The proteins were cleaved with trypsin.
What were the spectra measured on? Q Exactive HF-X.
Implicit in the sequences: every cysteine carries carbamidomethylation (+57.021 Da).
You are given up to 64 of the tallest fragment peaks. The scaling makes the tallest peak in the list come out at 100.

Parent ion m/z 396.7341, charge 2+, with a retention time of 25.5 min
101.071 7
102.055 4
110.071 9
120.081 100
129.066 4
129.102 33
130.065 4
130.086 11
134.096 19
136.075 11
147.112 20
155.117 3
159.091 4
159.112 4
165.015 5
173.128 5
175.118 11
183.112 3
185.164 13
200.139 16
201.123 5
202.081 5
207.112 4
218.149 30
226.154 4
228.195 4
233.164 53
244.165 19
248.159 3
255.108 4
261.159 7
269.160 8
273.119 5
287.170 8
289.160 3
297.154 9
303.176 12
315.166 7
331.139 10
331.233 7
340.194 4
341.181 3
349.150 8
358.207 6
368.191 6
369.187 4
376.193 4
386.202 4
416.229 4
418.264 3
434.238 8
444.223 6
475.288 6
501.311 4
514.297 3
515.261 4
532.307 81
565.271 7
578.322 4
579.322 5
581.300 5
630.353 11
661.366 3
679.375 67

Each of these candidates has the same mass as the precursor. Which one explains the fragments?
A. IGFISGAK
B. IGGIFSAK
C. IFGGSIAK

C = IFGGSIAK. Matches (b and y ions) = 5 for A, 4 for B and 9 for C.

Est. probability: 0.85
Could also be: LFSNIAK (0.15)
Peak annotations (top candidate): y1+ at 147.112, y2+ at 218.149, y3+ at 331.233, y4+ at 418.264, y5+ at 475.288, y6+ at 532.307, y7+ at 679.375, y7++ at 340.194, b2+ at 261.159, y1-H2O+ at 129.102, y1-NH3+ at 130.086, y2-H2O+ at 200.139, y2-NH3+ at 201.123, y6-H2O+ at 514.297, y7-H2O+ at 661.366, b5-H2O+ at 444.223, a2+ at 233.164, int(GGS) at 202.081, int(GGSI) at 315.166, int(FGGS) at 349.150, Imm-F at 120.081